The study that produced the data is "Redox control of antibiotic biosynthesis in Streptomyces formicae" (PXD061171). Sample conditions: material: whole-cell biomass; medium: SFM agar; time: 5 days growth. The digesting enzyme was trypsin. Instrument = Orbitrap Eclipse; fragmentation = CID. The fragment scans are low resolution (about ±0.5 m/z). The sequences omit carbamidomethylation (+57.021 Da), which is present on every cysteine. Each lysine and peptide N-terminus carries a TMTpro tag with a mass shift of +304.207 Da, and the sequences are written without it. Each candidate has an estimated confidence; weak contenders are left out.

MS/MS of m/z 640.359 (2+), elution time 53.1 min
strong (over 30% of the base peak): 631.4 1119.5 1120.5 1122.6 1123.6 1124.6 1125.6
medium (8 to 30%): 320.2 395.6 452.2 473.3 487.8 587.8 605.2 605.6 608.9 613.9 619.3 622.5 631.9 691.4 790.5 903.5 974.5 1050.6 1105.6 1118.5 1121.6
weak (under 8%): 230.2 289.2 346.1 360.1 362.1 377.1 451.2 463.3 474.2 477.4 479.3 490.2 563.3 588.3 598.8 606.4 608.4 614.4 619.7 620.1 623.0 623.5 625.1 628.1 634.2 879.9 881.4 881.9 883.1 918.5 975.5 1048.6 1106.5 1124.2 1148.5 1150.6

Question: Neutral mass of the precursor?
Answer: Result 1278.703 Da; calc: (m/z − 1.00728) × 2.

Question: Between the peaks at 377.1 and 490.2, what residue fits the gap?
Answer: Spacing 113.1 -> leucine or isoleucine (L/I), residue mass 113.1.

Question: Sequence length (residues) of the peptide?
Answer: 9 residues long.

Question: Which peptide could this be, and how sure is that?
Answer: {"GSNQVLAMR": "firm"}

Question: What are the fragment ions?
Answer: 289.2 = y2-17, 362.1 = b1, 377.1 = y3, 473.3 = y4-17, 490.2 = y4, 563.3 = b3, 631.4 = p-18^2+, 691.4 = b4, 790.5 = b5, 903.5 = b6, 918.5 = y8, 974.5 = b7, 975.5 = b7 13C, 1105.6 = b8, 1106.5 = b8 13C

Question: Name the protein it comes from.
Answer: alanine--glyoxylate transaminase (KY5_6702, A0A291QIU6), residues 124 to 132.

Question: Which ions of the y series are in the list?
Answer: y3, y4 and y8.

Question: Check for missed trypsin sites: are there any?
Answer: None present.

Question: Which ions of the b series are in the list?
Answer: b1, b3, b4, b5, b6, b7 and b8.